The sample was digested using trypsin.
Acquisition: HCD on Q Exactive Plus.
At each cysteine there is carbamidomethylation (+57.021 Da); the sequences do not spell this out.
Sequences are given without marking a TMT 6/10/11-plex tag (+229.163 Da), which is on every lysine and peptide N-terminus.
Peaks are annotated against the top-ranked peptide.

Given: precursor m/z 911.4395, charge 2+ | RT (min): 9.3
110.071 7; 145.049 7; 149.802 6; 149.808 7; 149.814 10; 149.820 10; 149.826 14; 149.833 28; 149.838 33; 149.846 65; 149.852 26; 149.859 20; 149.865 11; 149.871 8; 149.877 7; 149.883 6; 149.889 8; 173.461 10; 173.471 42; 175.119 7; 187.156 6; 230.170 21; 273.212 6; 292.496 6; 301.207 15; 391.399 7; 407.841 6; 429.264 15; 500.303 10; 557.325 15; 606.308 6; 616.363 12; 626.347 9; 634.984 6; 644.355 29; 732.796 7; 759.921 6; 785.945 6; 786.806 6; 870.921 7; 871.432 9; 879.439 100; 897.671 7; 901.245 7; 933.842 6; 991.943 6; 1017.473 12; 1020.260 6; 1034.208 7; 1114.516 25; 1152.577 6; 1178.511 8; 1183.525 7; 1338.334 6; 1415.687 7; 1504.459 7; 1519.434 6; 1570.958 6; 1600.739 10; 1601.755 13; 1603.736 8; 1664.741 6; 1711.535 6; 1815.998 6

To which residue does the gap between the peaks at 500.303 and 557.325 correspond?
The residue matching the gap of 57.022 is glycine (G), residue mass 57.021.

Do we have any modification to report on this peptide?
Yes, the peptide carries oxidation on M12.

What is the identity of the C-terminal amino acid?
R = arginine.

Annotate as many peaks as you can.
175.119 y1 +R
1178.511 y10
301.207 b1 +A
429.264 b2 +Q
500.303 b3 +A
557.325 b4 +G
644.355 b5 +S
1152.577 b10
606.308 y5-CH4SO
1017.473 y9-CH4SO
1114.516 y10-CH4SO
626.347 b5-H2O
273.212 a1
616.363 a5
879.439 precursor-CH4SO++
110.071 immonium H
230.170 intact tag

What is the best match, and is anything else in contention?
AQAGSPPPGCPM(ox)HNR (prob. 0.99)

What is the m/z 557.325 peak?
m/z 557.325 corresponds to b4, i.e. the first 4 residues (AQAG), charge 1+.

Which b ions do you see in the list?
b1, b2, b3, b4, b5 and b10.